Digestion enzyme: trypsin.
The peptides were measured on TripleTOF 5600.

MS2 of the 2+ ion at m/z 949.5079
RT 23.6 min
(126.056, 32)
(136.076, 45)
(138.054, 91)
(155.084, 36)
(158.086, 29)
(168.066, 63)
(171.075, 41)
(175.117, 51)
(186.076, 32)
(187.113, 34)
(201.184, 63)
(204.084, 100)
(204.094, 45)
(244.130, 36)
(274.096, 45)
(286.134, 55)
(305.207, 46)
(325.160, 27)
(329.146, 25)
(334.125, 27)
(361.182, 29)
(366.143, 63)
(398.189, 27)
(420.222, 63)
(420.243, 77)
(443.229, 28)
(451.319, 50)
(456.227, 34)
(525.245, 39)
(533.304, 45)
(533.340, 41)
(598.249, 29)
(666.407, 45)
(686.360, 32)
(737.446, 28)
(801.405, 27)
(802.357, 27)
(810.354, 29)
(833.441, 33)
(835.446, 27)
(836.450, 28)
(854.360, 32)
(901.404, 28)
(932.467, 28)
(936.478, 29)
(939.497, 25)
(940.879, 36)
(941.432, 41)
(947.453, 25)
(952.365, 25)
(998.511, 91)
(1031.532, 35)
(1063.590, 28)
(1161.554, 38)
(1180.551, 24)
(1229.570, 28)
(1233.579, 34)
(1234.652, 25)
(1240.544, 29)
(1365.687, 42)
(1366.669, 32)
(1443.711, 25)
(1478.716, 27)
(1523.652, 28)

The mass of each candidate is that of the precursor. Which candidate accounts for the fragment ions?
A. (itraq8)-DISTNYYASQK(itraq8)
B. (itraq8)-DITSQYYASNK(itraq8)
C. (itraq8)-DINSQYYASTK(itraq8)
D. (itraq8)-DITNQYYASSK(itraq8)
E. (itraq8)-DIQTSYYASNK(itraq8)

A, peptide (itraq8)-DISTNYYASQK(itraq8). Matching the b and y ions to the spectrum gives 9 for A, 3 for B, 3 for C, 3 for D and 3 for E.

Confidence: almost certain, 99%
Ions assigned: imm Y (136.076), b1+ (420.243), y1+ (451.319), y3+ (666.407), y4+ (737.446), b5+ (835.446), b5+ isotope (836.450), b6+ (998.511), y6+ (1063.590), b7+ (1161.554), y9+ (1365.687)